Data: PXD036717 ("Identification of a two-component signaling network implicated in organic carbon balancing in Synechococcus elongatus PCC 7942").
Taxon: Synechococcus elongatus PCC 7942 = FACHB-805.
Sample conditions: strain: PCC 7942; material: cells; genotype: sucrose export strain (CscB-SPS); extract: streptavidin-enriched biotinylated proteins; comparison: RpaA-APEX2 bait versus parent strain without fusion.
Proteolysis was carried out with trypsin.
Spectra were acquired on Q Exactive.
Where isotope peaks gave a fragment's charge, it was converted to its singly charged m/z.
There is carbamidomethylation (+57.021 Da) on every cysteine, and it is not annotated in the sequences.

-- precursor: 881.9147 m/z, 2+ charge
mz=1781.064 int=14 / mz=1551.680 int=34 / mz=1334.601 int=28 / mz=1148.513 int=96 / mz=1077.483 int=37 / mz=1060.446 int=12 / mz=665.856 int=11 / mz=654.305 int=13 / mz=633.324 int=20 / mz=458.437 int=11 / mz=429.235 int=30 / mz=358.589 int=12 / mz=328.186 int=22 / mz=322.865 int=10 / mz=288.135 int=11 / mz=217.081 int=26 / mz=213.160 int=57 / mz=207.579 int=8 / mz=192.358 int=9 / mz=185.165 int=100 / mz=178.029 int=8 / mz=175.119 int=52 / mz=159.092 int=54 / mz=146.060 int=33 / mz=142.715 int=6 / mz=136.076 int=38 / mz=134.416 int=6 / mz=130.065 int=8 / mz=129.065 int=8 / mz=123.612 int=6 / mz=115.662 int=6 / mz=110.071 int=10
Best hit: VIDTWANTNDELTDR
Probability correct: 99%
Mods: none; Monoisotopic mass: 1761.8170 Da; Mass error: -1.2 ppm; Share of listed intensity explained: 68%; Cleavages seen: 7 of 14; Order not shown by the fragments: V1-I2, N7-D10, E11-D14
Matched peaks: y1 +R = 175.119, y5 = 633.324, y9 = 1077.483, y10 +A = 1148.513, y11 +W = 1334.601, b2 +VI = 213.160, b3 +D = 328.186, b4 +T = 429.235, y9-NH3 = 1060.446, a2 = 185.165, DT internal = 217.081, TW internal = 288.135, imm(W) = 159.092